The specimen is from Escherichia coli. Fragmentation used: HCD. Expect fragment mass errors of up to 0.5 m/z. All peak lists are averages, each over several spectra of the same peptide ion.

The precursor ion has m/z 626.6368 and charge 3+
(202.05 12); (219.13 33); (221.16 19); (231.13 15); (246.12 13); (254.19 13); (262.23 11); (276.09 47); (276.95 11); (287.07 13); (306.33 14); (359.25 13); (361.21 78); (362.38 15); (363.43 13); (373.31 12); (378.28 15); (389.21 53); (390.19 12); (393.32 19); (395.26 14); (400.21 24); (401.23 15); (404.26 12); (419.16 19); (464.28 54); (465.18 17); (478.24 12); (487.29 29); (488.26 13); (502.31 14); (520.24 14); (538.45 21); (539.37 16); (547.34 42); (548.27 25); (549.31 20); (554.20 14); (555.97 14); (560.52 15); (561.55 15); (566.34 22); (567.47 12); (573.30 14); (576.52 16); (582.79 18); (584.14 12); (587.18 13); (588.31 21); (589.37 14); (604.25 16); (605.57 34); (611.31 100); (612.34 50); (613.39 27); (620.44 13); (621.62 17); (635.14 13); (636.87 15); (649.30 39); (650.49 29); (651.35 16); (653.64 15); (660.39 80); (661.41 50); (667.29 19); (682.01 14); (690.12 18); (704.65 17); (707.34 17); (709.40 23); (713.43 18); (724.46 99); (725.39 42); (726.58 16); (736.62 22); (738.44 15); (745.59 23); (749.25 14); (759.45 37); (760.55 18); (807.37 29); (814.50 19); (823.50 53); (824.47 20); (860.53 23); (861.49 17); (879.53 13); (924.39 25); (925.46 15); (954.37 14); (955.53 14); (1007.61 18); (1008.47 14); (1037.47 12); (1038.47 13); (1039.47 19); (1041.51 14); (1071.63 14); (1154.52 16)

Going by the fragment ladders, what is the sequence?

Converting the precursor at m/z 626.6368 (3+) to neutral mass gives 1876.889 Da.

y series from the C-terminal end, starting value H2O + H+ (19.018):
y2 246.12: +227.10 = a gap that fits A + R, or K/Q + V, or L/I + N (order open)
y3 393.32: +147.20 = a gap consistent with F, or M(+15.99)
y4 464.28: +70.96 = A
y5 611.31: +147.03 = F
y6 724.46: +113.15 = L/I
y7 823.50: +99.04 = V
y9 1071.63: +248.13 = a gap that fits F + T, or M(+15.99) + T (order open)
Gap between the last y ion and the whole peptide (MH+): 806.27 = an open gap

b-ion ladder, read starting at the N-terminus, from a single proton (1.007):
b2 219.13: +218.12 = a gap that fits A + F, or A + M(+15.99), or C + D, or M + S (order open)
b3 276.09: +56.96 = G
b4 389.21: +113.12 = L/I
b6 573.30: +184.09 = a gap that fits A + L/I, or P + S (order open)
b7 660.39: +87.09 = S
b8 807.37: +146.98 = a gap consistent with F, or M(+15.99)
b9 954.37: +147.00 = F
b11 1154.52: +200.15 = a gap that fits A + E, or C + P, or L/I + S, or T + V (order open)

Across the two ladders, b 954.37 to the complement of y 823.50: 101.03 = T

The steps fix [gap 218.12]GL[gap 184.09]S[gap 146.98]FTVLFA[gap 147.20][gap 227.10], where a mass stands for residues that they leave open. L = Leu or Ile.

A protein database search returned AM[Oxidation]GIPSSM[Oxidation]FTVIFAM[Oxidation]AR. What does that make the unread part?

AM[Oxidation] weighs 218.073, for the gap of 218.12.
PS weighs 184.085, for the gap of 184.09.
M[Oxidation] weighs 147.035, for the gap of 146.98.
M[Oxidation] weighs 147.035, for the gap of 147.20.
AR weighs 227.138, for the gap of 227.10.
Its calculated mass is 1876.889 Da, and the precursor gives 1876.889.

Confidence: 0.99
Fragment matches: b2 = 219.13, y2 = 246.12, b3 = 276.09, a4 = 361.21, b4 = 389.21, b4+i = 390.19, y3 = 393.32, b8^2 = 404.26, y4 = 464.28, y4+i = 465.18, b6 = 573.30, y5 = 611.31, y5+i = 612.34, y11^2 = 653.64, b7 = 660.39, y6 = 724.46, y6+i = 725.39, y13^2 = 745.59, b8 = 807.37, y7 = 823.50, y7+i = 824.47, b9 = 954.37, y9 = 1071.63, b11 = 1154.52